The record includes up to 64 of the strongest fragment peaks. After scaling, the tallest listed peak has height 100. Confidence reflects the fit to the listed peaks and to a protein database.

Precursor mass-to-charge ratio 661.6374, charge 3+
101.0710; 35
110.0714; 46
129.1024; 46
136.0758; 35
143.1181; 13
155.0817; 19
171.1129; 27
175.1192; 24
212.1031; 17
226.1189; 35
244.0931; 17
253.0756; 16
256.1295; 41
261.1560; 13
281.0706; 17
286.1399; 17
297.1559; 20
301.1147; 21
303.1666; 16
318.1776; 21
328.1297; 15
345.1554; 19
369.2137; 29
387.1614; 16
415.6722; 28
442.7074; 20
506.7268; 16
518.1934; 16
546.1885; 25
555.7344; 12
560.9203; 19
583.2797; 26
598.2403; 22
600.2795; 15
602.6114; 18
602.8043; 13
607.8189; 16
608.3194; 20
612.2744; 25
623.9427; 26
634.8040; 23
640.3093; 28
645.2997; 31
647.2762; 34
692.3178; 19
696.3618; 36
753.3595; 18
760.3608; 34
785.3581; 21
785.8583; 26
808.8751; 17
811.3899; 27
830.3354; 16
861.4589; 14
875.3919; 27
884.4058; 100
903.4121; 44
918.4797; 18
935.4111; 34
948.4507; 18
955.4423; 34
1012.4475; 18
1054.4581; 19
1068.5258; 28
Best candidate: IGDQWDKQHDLGHM[Oxidation]MR
Probability: 0.50
Competing matches: IGDQWDKQHDLGHMM[Oxidation]R (prob. 0.45)
The doubt is over which residue is modified.
Taxon: Mus musculus
Precursor neutral mass: 1981.890 Da
Fragment annotation for the leading candidate: 175.1192 = y1 | 647.2762 = y5 | 760.3608 = y6 | 875.3919 = y7 | 1012.4475 = y8 | 506.7268 = y8++ | 634.8040 = y10++ | 692.3178 = y11++ | 785.3581 = y12++ | 935.4111 = y15++ | 623.9427 = y15+++ | 171.1129 = b2 | 286.1399 = b3 | 600.2795 = b5 | 612.2744 = b10++ | 583.2797 = y5-CH4SO | 696.3618 = y6-CH4SO | 811.3899 = y7-CH4SO | 948.4507 = y8-CH4SO | 602.8043 = y10-CH4SO++ | 753.3595 = y12-CH4SO++ | 903.4121 = y15-CH4SO++ | 143.1181 = a2 | 640.3093 = parent-CH4SO+++ | 301.1147 = int(GDQ) | 101.0710 = Q immonium | 110.0714 = H immonium | 785.8583 = y12++ 13C

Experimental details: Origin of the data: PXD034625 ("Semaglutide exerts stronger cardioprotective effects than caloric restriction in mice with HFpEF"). Sample organism: Mus musculus. Digestion protease: trypsin. Fragmentation was carried out by HCD.